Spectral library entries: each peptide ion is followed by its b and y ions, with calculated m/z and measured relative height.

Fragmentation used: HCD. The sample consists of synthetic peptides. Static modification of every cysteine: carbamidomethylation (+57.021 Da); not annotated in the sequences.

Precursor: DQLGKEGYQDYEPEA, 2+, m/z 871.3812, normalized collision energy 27
219.098  4 "y2", 244.093  12 "b2", 316.150  100 "y3", 357.177  3 "b3", 414.198  1 "b4"
445.193  4 "y4", 510.243  1 "b9 2+", 542.293  1 "b5", 567.757  2 "b10 2+", 608.256  1 "y5"
649.288  1 "b11 2+", 671.336  4 "b6", 713.810  1 "b12 2+", 723.283  1 "y6", 728.357  1 "b7"
749.838  1 "y13 2+", 762.336  1 "b13 2+", 826.857  1 "b14 2+", 851.342  1 "y7", 891.421  4 "b8"
1014.405  1 "y8", 1019.479  3 "b9", 1071.427  3 "y9", 1134.506  5 "b10", 1297.570  5 "b11"
1328.564  1 "y11", 1385.586  3 "y12", 1426.612  29 "b12", 1498.670  1 "y13"

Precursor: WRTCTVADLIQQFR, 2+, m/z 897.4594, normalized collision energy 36
175.119  38 "y1", 322.187  6 "y2", 343.188  16 "b2", 450.246  5 "y3", 495.727  10 "b8 2+"
578.305  11 "y4", 604.266  3 "b4", 691.389  8 "y5", 705.314  3 "b5", 804.473  100 "y6"
919.500  20 "y7", 990.446  98 "b8", 1089.605  18 "y9", 1103.530  31 "b9", 1190.653  15 "y10"
1216.614  22 "b10", 1344.673  11 "b11", 1350.683  11 "y11", 1451.731  24 "y12"

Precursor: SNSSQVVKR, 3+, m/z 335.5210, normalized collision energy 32
175.119  100 "y1", 202.082  14 "b2", 303.214  39 "y2", 358.724  10 "y6 2+", 402.282  59 "y3"
501.351  71 "y4", 629.409  30 "y5", 716.441  15 "y6"

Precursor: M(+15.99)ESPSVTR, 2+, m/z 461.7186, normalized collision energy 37
175.119  84 "y1", 276.167  22 "y2", 277.085  24 "b2", 280.164  14 "y5 2+", 364.117  4 "b3"
375.235  6 "y3", 462.267  46 "y4", 559.320  100 "y5", 646.352  68 "y6", 775.394  13 "y7"

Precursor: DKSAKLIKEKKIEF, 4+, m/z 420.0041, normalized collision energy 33
166.084  100 "b3 2+", 166.086  100 "y1", 244.129  20 "b2", 265.650  2 "b5 2+", 295.129  4 "y2"
322.192  9 "b6 2+", 331.161  9 "b3", 332.705  3 "y5 2+", 338.538  1 "b9 3+", 378.734  13 "b7 2+"
381.236  1 "b10 3+", 383.241  12 "y9 3+", 397.226  2 "y6 2+", 402.198  18 "b4", 408.213  2 "y3"
423.934  4 "b11 3+", 425.939  3 "y10 3+", 442.782  2 "b8 2+", 449.618  3 "y11 3+", 461.274  25 "y7 2+"
461.629  5 "b12 3+", 478.629  23 "y12 3+", 504.643  15 "b13 3+", 507.303  2 "b9 2+", 517.816  32 "y8 2+"
521.327  5 "y13 3+", 530.293  11 "b5", 536.308  7 "y4", 571.351  3 "b10 2+", 574.358  28 "y9 2+"
635.398  13 "b11 2+", 638.405  5 "y10 2+", 643.377  5 "b6", 664.403  7 "y5", 673.924  1 "y11 2+"
691.940  1 "b12 2+", 717.440  3 "y12 2+", 756.461  10 "b7", 793.445  9 "y6", 921.540  6 "y7"

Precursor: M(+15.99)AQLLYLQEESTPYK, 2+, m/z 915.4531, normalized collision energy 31
147.113  6 "y1", 219.080  29 "b2", 310.176  7 "y2", 347.138  100 "b3", 407.229  56 "y3"
460.222  47 "b4", 508.277  17 "y4", 573.307  17 "b5", 595.309  20 "y5", 724.351  13 "y6"
736.370  11 "b6", 849.454  3 "b7", 853.394  23 "y7", 981.452  29 "y8", 1094.536  51 "y9"
1257.600  81 "y10", 1370.684  46 "y11", 1483.768  20 "y12", 1611.826  2 "y13"

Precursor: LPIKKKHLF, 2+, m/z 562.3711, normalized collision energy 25
211.144  15 "b2", 279.170  10 "y2", 324.228  6 "b3", 416.229  14 "y3", 423.290  23 "b7 2+"
452.323  7 "b4", 457.303  9 "y7 2+", 479.832  100 "b8 2+", 505.829  87 "y8 2+", 544.324  4 "y4"
580.418  6 "b5", 672.419  12 "y5", 708.513  12 "b6", 800.514  14 "y6", 845.572  5 "b7"
913.598  16 "y7", 1010.651  4 "y8"

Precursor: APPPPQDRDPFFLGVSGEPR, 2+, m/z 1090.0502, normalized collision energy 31
169.097  15 "b2", 175.119  8 "y1", 266.150  4 "b3", 272.172  83 "y2", 701.358  4 "y7"
703.341  9 "b7", 738.883  27 "y13 2+", 796.397  3 "y14 2+", 957.479  10 "y17 2+", 974.469  89 "b9"
1006.005  100 "y18 2+", 1054.532  17 "y19 2+", 1071.522  9 "b10", 1205.631  95 "y11", 1320.658  4 "y12"
1476.759  7 "y13"